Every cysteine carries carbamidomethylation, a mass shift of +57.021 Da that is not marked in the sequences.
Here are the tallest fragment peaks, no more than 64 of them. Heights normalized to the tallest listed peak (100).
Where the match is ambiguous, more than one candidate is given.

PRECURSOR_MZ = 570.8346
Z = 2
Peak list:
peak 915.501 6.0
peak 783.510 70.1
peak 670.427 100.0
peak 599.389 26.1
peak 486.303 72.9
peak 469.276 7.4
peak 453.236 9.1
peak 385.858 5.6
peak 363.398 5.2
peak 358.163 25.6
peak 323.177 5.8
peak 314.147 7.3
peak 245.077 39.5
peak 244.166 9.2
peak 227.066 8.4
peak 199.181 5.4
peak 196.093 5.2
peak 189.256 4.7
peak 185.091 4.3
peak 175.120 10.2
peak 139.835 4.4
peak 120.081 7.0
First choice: EDIIAIPTLR (99%)
Chemical formula: C51H89N13O16; Error: -0.3 ppm; Bonds covered: 6 of 9; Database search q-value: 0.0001
Annotation: 175.120 [y1]; 227.066 [b2-H2O]; 245.077 [b2]; 358.163 [b3]; 453.236 [b4-H2O]; 469.276 [y4-NH3]; 486.303 [y4]; 599.389 [y5]; 670.427 [y6]; 783.510 [y7]

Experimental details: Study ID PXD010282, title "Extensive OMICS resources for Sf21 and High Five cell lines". The study's record names Spodoptera frugiperda and Trichoplusia ni. Experimental condition: strain: High Five; material: cells; extract: tryptic peptides, high pH reversed-phase prefractionated; method: MaxQuant Andromeda peak list, HCD FTMS. Digestion was done with trypsin. Note that fragments of known charge are reported as if singly charged.